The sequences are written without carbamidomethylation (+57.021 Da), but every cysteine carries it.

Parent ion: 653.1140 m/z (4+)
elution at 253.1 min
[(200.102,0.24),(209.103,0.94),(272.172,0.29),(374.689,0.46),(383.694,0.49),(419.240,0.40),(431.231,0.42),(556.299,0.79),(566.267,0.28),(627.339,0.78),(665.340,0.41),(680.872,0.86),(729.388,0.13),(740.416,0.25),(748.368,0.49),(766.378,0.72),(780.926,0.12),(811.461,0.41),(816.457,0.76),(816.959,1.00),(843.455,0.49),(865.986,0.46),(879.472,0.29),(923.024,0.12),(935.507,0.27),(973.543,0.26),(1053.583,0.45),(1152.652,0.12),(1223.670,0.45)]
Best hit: HAQATGVTLVASLHAVELALAHFPR [0.99]
Modified residues: none
Calculated monoisotopic mass: 2608.4238 Da
Mass error: +1.2 ppm
Cleavages seen: 18 of 24
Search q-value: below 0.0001
Protein match: Phosphonates import ATP-binding protein PhnC (phnC, Q88PM5)
Position in protein: 196-220
Observed mass: 2608.427 Da
Order not shown by the fragments: H1-A2, Q3-G6, S12-L13, P24-R25
Annotation:
m/z 200.102: int(AQ)
m/z 209.103: b2+
m/z 272.172: y2+
m/z 374.689: b8-H2O++
m/z 383.694: b8++
m/z 419.240: y3+
m/z 431.231: b9-H2O++
m/z 556.299: y4+
m/z 566.267: b6+
m/z 627.339: y5+
m/z 665.340: b7+
m/z 680.872: y12++
m/z 729.388: b15++
m/z 740.416: y6+
m/z 748.368: b8-H2O+
m/z 766.378: b8+
m/z 780.926: y14++
m/z 811.461: y7+
m/z 816.457: y15++
m/z 816.959: y15++ 13C
m/z 843.455: b17++
m/z 865.986: y16++
m/z 879.472: b9+
m/z 935.507: b19++
m/z 1053.583: y9+
m/z 1152.652: y10+
m/z 1223.670: y11+

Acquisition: Organism(s): Pseudomonas putida KT2440. Sample details: strain: PaW85 (KT2440 isogenic); material: whole cells; genotype: rluA deletion; medium: M9 glucose + casamino acids; time: mid-log phase. For digestion, trypsin was used. Spectra were acquired on LTQ Orbitrap XL.